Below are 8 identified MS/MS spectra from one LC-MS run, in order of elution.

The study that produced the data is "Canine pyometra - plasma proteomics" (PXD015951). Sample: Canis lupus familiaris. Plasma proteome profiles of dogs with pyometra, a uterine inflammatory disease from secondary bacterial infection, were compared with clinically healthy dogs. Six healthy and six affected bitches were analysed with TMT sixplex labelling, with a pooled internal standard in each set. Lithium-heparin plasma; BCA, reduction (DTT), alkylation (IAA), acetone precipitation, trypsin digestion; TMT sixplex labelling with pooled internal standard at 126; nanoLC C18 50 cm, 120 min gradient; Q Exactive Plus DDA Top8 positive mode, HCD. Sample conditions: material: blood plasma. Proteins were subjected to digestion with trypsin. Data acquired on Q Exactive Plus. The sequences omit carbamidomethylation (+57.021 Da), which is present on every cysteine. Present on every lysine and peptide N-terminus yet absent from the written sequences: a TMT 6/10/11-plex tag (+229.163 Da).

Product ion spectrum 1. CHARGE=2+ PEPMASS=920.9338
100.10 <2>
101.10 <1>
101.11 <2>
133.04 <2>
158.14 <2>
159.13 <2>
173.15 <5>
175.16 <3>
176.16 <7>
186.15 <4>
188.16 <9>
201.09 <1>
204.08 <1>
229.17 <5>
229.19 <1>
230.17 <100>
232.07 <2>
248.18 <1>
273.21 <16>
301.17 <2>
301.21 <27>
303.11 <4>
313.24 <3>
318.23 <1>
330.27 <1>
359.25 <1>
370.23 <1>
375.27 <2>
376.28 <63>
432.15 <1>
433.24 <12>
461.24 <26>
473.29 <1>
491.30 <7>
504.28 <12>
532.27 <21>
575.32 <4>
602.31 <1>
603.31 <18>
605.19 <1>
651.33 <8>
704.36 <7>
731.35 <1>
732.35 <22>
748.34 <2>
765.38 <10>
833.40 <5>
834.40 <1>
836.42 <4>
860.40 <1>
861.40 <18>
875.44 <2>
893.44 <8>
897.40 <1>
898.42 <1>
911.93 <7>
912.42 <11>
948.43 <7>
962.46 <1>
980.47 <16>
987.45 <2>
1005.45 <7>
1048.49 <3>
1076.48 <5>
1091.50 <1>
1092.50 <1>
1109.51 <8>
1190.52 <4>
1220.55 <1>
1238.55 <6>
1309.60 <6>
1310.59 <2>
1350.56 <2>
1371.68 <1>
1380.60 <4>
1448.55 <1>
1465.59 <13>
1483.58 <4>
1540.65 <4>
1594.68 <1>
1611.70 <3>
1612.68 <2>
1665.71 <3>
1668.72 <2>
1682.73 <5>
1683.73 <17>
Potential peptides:
- ACAAEESGANCDK (confidence 99%)
Bonds covered: 12 of 12
Marked peaks: y1 at 376.28; y2 at 491.30; y3 at 651.33; y4 at 765.38; y5 at 836.42; y6 at 893.44; y7 at 980.47; y8 at 1109.51; y9 at 1238.55; y12 at 1540.65; b1 at 301.21; b2 at 461.24; b3 at 532.27; b4 at 603.31; b5 at 732.35; b6 at 861.40; b7 at 948.43; b8 at 1005.45; b9 at 1076.48; b10 at 1190.52; b11 at 1350.56; b12 at 1465.59; y1-NH3 at 359.25; y2-H2O at 473.29; y7-H2O at 962.46; y8-H2O at 1091.50; y9-H2O at 1220.55; b8-H2O at 987.45; b12-NH3 at 1448.55; a1 at 273.21; a2 at 433.24; a3 at 504.28; a4 at 575.32; a5 at 704.36; a6 at 833.40; a9 at 1048.49; precursor-H2O++ at 911.93; precursor-NH3++ at 912.42; int AE at 201.09; int CA-CO at 204.08; int CA at 232.07; int CAA at 303.11; int CAAE at 432.15; Imm-C(cam) at 133.04; whole tag at 230.17; y8-H2O 13C at 1092.50

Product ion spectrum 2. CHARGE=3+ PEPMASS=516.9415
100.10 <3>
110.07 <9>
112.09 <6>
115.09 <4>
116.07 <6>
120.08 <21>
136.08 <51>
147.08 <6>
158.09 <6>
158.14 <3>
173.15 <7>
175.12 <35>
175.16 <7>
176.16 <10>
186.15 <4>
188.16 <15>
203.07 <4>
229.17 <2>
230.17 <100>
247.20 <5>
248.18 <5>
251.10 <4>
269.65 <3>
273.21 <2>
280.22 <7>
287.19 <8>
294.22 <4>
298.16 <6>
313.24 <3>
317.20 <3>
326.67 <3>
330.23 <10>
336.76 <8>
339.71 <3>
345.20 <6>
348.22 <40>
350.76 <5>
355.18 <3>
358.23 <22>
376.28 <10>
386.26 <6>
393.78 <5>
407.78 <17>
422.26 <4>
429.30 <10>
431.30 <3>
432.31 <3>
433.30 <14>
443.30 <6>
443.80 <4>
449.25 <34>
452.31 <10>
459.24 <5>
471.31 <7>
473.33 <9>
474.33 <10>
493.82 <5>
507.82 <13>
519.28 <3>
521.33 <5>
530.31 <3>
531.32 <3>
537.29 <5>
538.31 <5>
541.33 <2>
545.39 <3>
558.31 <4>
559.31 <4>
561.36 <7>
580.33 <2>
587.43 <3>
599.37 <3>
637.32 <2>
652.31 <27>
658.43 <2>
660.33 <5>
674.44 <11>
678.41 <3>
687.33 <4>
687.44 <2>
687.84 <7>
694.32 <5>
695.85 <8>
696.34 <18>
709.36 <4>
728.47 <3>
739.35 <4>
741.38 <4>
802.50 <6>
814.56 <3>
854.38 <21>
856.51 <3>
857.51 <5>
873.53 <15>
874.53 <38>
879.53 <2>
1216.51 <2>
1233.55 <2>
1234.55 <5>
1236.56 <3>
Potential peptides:
- GYSDSDYKR (confidence 95%)
Bonds covered: 6 of 8
Marked peaks: y1 at 175.12; y3++ at 348.22; y5++ at 449.25; b1 at 287.19; b3 at 537.29; b4 at 652.31; b5 at 739.35; b6 at 854.38; b8++ at 687.84; y1-NH3 at 158.09; y3-NH3 at 678.41; y3-NH3++ at 339.71; b3-H2O at 519.28; a2 at 422.26; Imm-R-NH3 at 112.09; Imm-Y at 136.08; whole tag at 230.17

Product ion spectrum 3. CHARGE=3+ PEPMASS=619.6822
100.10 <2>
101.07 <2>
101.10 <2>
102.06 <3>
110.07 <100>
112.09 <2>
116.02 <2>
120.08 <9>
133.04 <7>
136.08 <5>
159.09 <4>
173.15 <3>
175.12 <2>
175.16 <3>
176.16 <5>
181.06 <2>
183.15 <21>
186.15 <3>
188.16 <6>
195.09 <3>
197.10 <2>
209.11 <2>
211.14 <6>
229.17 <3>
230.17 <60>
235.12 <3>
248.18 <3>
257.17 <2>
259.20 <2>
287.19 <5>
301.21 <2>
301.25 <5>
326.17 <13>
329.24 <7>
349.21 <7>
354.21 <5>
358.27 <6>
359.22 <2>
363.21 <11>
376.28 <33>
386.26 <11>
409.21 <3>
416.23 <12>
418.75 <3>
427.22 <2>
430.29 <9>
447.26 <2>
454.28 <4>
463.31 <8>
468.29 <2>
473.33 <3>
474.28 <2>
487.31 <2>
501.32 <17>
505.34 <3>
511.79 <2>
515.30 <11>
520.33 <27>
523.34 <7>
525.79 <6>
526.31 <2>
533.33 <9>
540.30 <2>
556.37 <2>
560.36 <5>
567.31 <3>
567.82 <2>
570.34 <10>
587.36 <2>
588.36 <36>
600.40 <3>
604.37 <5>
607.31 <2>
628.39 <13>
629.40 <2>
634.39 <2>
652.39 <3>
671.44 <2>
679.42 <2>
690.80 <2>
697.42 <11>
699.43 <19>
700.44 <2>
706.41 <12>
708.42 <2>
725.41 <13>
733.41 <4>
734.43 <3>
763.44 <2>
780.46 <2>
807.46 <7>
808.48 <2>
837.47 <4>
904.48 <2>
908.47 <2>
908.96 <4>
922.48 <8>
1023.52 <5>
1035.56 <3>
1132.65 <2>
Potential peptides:
- VTASHPLDTWGSK (confidence 99%)
Bonds covered: 12 of 12
Marked peaks: y1 at 376.28; y2 at 463.31; y3 at 520.33; y4 at 706.41; y5 at 807.46; y6 at 922.48; y7 at 1035.56; b1 at 329.24; b2 at 430.29; b3 at 501.32; b4 at 588.36; b5 at 725.41; b5++ at 363.21; b8++ at 525.79; y1-H2O at 358.27; y6-H2O at 904.48; b4-H2O at 570.34; b5-H2O++ at 354.21; b9-H2O++ at 567.31; a1 at 301.25; a3 at 473.33; a4 at 560.36; a5 at 697.42; int PL-CO at 183.15; int PL at 211.14; int HP at 235.12; int PLD at 326.17; Imm-H at 110.07; Imm-W at 159.09; whole tag at 230.17
Likely also present: ADVLAHGEGQEFK, charge 3, m/z 620.34; its peaks: b2 at 416.23; b3 at 515.30; y2 at 523.34; b4 at 628.39; y3 at 652.39; b5 at 699.43; y5 at 837.47

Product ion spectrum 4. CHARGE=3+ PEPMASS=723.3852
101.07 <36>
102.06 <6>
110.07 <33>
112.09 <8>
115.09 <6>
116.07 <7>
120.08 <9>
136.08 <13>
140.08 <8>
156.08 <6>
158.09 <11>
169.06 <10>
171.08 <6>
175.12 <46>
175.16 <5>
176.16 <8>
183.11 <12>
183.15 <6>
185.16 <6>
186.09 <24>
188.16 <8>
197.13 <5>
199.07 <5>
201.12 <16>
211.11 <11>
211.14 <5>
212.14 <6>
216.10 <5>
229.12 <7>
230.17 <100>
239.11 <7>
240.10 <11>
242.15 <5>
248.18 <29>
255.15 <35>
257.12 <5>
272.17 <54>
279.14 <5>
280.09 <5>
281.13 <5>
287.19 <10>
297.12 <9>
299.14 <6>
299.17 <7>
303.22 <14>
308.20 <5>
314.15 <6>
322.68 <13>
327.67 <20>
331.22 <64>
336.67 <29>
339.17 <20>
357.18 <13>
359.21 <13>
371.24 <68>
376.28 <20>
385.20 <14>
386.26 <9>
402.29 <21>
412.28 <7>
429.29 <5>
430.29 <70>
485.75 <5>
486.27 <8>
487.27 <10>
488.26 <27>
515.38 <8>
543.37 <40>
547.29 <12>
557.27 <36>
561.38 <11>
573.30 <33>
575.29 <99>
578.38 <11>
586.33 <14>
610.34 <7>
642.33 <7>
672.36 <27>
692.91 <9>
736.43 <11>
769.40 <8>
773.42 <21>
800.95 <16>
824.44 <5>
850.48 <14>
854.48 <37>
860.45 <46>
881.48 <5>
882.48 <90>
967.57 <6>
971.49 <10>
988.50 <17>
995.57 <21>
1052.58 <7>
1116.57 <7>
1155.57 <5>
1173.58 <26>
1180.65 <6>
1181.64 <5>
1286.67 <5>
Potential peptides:
- EESPPLIGQQSTVSDVPR (confidence 99%)
Bonds covered: 16 of 17
Marked peaks: y1 at 175.12; y2 at 272.17; y3 at 371.24; y4 at 486.27; y5 at 573.30; y6 at 672.36; y7 at 773.42; y8 at 860.45; y9 at 988.50; y10 at 1116.57; y11 at 1173.58; y12 at 1286.67; b1 at 359.21; b2 at 488.26; b3 at 575.29; b5 at 769.40; b6 at 882.48; b7 at 995.57; b8 at 1052.58; b9 at 1180.65; y1-NH3 at 158.09; y2-NH3 at 255.15; y9-NH3 at 971.49; y9-H2O++ at 485.75; y11-H2O at 1155.57; b3-H2O at 557.27; a1 at 331.22; a3 at 547.29; a6 at 854.48; a7 at 967.57; int TV-H2O at 183.11; int PL-CO at 183.15; int GQ at 186.09; int VP at 197.13; int TV at 201.12; int PL at 211.14; int QS at 216.10; int QQ at 257.12; int IGQ at 299.17; int PPL at 308.20; int GQQ at 314.15; Imm-Q at 101.07; Imm-E at 102.06; Imm-R-NH3 at 112.09; whole tag at 230.17

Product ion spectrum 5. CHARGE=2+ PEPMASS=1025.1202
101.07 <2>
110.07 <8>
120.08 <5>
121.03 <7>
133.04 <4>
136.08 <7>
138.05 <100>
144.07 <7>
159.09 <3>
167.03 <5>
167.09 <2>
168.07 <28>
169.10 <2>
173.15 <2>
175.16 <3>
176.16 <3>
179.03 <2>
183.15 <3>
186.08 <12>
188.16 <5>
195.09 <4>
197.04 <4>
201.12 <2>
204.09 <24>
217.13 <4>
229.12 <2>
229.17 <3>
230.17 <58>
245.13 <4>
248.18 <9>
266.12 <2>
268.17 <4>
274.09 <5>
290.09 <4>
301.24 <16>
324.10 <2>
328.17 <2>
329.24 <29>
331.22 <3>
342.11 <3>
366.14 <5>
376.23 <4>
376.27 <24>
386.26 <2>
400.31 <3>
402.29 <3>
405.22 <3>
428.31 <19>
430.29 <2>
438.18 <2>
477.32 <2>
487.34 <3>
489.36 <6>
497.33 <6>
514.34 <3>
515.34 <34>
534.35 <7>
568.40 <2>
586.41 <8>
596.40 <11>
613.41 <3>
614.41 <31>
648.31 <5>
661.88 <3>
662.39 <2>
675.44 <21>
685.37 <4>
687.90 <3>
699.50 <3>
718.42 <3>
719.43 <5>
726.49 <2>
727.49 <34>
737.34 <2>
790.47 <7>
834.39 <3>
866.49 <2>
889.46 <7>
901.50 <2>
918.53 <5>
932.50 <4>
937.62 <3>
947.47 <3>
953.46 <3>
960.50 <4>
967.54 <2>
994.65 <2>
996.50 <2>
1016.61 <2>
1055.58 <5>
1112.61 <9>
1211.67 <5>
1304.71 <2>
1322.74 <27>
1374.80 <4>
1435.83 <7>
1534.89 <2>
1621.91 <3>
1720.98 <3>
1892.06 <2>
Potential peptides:
- VVSVLPIGHQDWLK (confidence 99%)
Bonds covered: 12 of 13
Marked peaks: y1 at 376.27; y2 at 489.36; y3 at 675.44; y4 at 790.47; y5 at 918.53; y6 at 1055.58; y7 at 1112.61; y9 at 1322.74; y9++ at 661.88; y10 at 1435.83; y10++ at 718.42; y11 at 1534.89; y12 at 1621.91; y13 at 1720.98; b1 at 329.24; b2 at 428.31; b3 at 515.34; b4 at 614.41; b5 at 727.49; b7 at 937.62; b8 at 994.65; b11 at 1374.80; b11++ at 687.90; y5-NH3 at 901.50; y9-H2O at 1304.71; b3-H2O at 497.33; b4-H2O at 596.40; a1 at 301.24; a2 at 400.31; a3 at 487.34; a4 at 586.41; a5 at 699.50; precursor-NH3++ at 1016.61; int GH-CO at 167.09; int GH at 195.09; int HQ at 266.12; int PIG at 268.17; int PIGH at 405.22; int GHQD at 438.18; int PIGHQD at 648.31; Imm-Q at 101.07; Imm-H at 110.07; Imm-W at 159.09; whole tag at 230.17

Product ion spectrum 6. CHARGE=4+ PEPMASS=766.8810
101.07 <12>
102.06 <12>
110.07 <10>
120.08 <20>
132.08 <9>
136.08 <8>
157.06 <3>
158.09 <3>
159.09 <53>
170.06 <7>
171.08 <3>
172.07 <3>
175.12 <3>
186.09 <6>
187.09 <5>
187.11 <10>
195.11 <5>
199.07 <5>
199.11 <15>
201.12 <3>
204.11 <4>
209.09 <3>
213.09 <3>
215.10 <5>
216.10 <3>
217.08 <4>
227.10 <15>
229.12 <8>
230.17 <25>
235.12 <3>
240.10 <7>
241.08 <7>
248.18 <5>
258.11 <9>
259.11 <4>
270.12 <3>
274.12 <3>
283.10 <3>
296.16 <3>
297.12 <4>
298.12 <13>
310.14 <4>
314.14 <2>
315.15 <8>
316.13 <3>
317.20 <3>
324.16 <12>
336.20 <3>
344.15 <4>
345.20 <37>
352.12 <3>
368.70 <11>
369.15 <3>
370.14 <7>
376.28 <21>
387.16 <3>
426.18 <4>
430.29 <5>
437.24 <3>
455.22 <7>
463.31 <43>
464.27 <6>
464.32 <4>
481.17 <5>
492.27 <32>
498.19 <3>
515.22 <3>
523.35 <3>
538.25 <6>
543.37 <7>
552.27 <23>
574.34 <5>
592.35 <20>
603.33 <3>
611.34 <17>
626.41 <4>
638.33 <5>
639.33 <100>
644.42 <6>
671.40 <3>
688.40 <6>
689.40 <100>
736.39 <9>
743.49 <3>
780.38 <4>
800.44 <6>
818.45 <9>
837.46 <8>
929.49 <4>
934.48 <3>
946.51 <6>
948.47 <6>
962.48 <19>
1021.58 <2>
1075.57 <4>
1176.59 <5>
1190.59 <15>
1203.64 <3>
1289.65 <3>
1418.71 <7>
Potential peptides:
- DFFPPEIDVEWQSNGQQEPESK (confidence 99%)
Bonds covered: 13 of 21
Marked peaks: y1 at 376.28; y2 at 463.31; y3 at 592.35; y4 at 689.40; y5 at 818.45; y6 at 946.51; b2 at 492.27; b3 at 639.33; b4 at 736.39; b6 at 962.48; b7 at 1075.57; b8 at 1190.59; b10 at 1418.71; y3-H2O at 574.34; y4-H2O at 671.40; y4-H2O++ at 336.20; y5-H2O at 800.44; y6-NH3 at 929.49; a1 at 317.20; a2 at 464.27; a3 at 611.34; int GQ-CO at 158.09; int NG at 172.07; int GQ at 186.09; int DV-CO at 187.11; int PP at 195.11; int ES-H2O at 199.07; int PE-CO at 199.11; int ID-CO at 201.12; int PE-H2O at 209.09; int DV at 215.10; int QS at 216.10; int ES at 217.08; int PE at 227.10; int ID at 229.12; int QE-H2O at 240.10; int QE at 258.11; int SNG at 259.11; int EW-H2O at 298.12; int WQ at 315.15; int EW at 316.13; int PPE at 324.16; int DVE at 344.15; int QSNG at 387.16; int PPEI at 437.24; int PEID at 455.22; int PPEID at 552.27; Imm-Q at 101.07; Imm-E at 102.06; Imm-F at 120.08; Imm-W at 159.09; whole tag at 230.17

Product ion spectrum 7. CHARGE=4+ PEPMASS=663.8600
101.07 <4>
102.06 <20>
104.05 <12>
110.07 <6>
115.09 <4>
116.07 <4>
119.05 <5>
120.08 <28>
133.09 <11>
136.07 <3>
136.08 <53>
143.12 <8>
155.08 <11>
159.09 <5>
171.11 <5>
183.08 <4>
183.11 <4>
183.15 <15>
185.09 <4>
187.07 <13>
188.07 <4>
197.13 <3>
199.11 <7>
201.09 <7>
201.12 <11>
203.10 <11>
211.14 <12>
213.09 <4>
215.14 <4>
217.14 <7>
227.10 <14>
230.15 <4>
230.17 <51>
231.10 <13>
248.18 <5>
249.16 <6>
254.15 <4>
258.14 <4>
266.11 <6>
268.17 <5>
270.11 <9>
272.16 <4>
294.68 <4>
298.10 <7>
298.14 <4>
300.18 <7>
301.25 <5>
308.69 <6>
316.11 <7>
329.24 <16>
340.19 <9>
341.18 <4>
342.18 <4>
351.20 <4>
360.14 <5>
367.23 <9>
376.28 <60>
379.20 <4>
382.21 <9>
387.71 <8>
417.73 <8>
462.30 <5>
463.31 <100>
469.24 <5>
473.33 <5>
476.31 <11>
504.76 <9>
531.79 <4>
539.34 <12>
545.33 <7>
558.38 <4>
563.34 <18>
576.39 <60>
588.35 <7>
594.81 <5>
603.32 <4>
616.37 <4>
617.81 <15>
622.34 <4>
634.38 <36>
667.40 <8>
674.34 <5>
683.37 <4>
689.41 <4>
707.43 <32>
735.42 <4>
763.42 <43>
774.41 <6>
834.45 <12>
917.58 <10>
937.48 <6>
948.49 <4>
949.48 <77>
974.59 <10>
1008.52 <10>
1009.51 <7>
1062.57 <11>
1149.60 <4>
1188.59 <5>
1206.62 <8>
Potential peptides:
- VFSAEADLSGITEEGPLMLSK (confidence 99%)
Bonds covered: 16 of 20
Marked peaks: y1 at 376.28; y2 at 463.31; y3 at 576.39; y4 at 707.43; y6 at 917.58; y7 at 974.59; b1 at 329.24; b2 at 476.31; b3 at 563.34; b4 at 634.38; b5 at 763.42; b6 at 834.45; b7 at 949.48; b8 at 1062.57; b9 at 1149.60; b10 at 1206.62; b3-H2O at 545.33; b4-H2O at 616.37; a1 at 301.25; a5 at 735.42; int GI-CO at 143.12; int GP at 155.08; int GI at 171.11; int AE-H2O at 183.08; int LS-H2O at 183.11; int PL-CO at 183.15; int AD at 187.07; int IT-H2O at 197.13; int AE at 201.09; int LS at 201.12; int TE-CO at 203.10; int PL at 211.14; int TE-H2O at 213.09; int IT at 215.14; int TE at 231.10; int GIT-H2O at 254.15; int LSG at 258.14; int GPL at 268.17; int GIT at 272.16; int EAD-H2O at 298.10; int EAD at 316.11; int PLM at 342.18; int TEE at 360.14; Imm-E at 102.06; Imm-M at 104.05; Imm-F at 120.08; whole tag at 230.17

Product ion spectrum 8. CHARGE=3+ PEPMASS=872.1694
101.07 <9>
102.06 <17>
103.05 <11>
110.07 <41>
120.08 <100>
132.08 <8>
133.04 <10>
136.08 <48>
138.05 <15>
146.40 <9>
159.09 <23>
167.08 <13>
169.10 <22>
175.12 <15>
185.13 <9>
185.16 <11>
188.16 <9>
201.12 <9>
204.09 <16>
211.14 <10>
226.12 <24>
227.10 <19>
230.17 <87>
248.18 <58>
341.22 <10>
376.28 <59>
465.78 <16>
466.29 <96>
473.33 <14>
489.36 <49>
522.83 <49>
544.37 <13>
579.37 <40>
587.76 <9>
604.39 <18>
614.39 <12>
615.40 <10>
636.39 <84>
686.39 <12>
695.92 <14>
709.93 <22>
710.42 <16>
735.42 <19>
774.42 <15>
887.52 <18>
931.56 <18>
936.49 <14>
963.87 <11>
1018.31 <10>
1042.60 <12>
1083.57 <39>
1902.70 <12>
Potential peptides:
- KAGTDLLNFLSNFMDLK (confidence 99%)
Bonds covered: 10 of 16
Marked peaks: y1 at 376.28; y2 at 489.36; y3 at 604.39; y4 at 735.42; y7 at 1083.57; b5 at 931.56; b5++ at 466.29; b6++ at 522.83; b7++ at 579.37; b8++ at 636.39; b9++ at 709.93; int LS at 201.12; int LLN at 341.22; Imm-F at 120.08; whole tag at 230.17